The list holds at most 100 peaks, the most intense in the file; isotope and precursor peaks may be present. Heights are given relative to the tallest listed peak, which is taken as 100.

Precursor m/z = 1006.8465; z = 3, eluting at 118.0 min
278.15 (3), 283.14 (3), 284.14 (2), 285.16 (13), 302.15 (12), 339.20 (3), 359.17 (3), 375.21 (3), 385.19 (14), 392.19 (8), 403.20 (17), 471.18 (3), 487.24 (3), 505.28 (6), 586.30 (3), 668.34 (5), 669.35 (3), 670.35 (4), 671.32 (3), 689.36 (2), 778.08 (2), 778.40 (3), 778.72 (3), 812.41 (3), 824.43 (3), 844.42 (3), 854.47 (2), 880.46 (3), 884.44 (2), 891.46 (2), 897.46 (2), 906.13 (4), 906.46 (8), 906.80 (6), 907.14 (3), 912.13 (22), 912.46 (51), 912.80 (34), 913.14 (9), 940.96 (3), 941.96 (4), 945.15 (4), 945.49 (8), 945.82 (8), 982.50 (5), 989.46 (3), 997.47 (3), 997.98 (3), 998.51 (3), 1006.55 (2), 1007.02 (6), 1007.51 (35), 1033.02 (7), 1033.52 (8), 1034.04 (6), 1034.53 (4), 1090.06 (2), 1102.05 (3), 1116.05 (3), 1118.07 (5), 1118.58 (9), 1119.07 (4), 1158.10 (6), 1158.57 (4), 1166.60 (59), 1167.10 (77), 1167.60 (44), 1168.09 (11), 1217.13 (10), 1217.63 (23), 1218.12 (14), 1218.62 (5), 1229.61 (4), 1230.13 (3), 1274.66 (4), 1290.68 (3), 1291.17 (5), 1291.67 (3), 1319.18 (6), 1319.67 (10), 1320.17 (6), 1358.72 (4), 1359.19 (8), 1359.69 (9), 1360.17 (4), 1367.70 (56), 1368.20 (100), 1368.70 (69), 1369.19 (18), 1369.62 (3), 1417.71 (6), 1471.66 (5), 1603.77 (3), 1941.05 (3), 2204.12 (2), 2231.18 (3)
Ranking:
1) GQVPGFTPGLAILQVGDRDDSNLYINMK, 0.99
Error: -3.4 ppm | Backbone bonds with an ion: 15 of 27 | Neutral mass: 3017.518 Da | Stretches of unproven order: G1-Q2, G9-L10, A11-I12, Q14-D20, S21-L23, M27-K28
Ions assigned: 278.15 y2, 285.16 b3, 302.15 int. PGF, 339.20 int. PGLA, 359.17 int. INM, 392.19 y3, 403.20 int. PGFT, 505.28 y4, 586.30 b6, 668.34 y5, 669.35 y5 13C, 884.44 y15 2+, 912.13 y25 3+, 912.46 y25 3+ 13C, 912.80 y25 3+ 13C2, 913.14 y25 3+ 13C3, 940.96 y16 2+, 945.15 y26 3+, 945.49 y26 3+ 13C, 945.82 y26 3+ 13C2, 982.50 y8, 1033.02 y18 2+, 1033.52 y18 2+ 13C, 1118.07 y20 2+, 1118.58 y20 2+ 13C, 1158.10 y21-NH3 2+, 1166.60 y21 2+, 1167.10 y21 2+ 13C, 1167.60 y21 2+ 13C2, 1168.09 y21 2+ 13C3, 1217.13 y22 2+, 1217.63 y22 2+ 13C, 1290.68 y23 2+, 1319.18 y24 2+, 1319.67 y24 2+ 13C, 1320.17 y24 2+ 13C2, 1358.72 y25-H2O 2+, 1359.19 y25-NH3 2+, 1359.69 y25-NH3 2+ 13C, 1367.70 y25 2+, 1368.20 y25 2+ 13C, 1368.70 y25 2+ 13C2, 1369.19 y25 2+ 13C3

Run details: The analysed material came from Cricetulus griseus. Experimental condition: strain: CHO-K1 (monoclonal antibody producing); material: cells; medium: SFM-II; treatment: temperature shift to 31 °C. Proteolysis was carried out with trypsin. Acquisition details: instrument Orbitrap Eclipse, fragmentation HCD.